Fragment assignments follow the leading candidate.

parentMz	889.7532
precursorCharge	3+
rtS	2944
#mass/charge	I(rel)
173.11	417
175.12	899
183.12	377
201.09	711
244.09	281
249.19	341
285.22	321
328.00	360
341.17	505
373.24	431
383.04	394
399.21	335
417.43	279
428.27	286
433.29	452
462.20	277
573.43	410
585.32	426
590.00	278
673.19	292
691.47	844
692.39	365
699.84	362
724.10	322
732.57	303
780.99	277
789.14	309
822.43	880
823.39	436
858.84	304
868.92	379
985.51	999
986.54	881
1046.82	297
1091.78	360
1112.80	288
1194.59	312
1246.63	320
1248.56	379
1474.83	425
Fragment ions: y1 175.12, y6 691.47, y7 822.43, y8 985.51, y10 1246.63, y12 1474.83, b2 201.09, b2-H2O 183.12, a2 173.11, y6 iso1 692.39, y7 iso1 823.39
Likeliest peptide: EAMSTTPFQTVVENFYMTNSITR - high
Elemental formula: C116H179N29O39S2 | Precursor mass error: +0.8 ppm | Backbone bonds with an ion: 7 of 22 | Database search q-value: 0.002

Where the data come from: The sample was prepared from Arabidopsis thaliana. The study asks how CLE45 peptide signalling through the receptor kinase BAM3 regulates its downstream effector MAKR5 in Arabidopsis vascular development. MAKR5-GFP was immunoprecipitated from wild-type or bam3-2 backgrounds after mock or CLE45 treatment in three experiments (roots, seedlings, VISUAL-assay cotyledons). Interactors and MAKR5 phosphorylation were analysed by LC-MS/MS. The sample: treatment: CLE45 peptide; material: seedlings; dose: 20 nM; time: 2 h treatment; extract: anti-GFP immunoprecipitate, MAKR5 gel band 60-100 kDa. The digestion used trypsin. Data were collected on Orbitrap Fusion. Expect fragment mass errors of up to 0.5 m/z.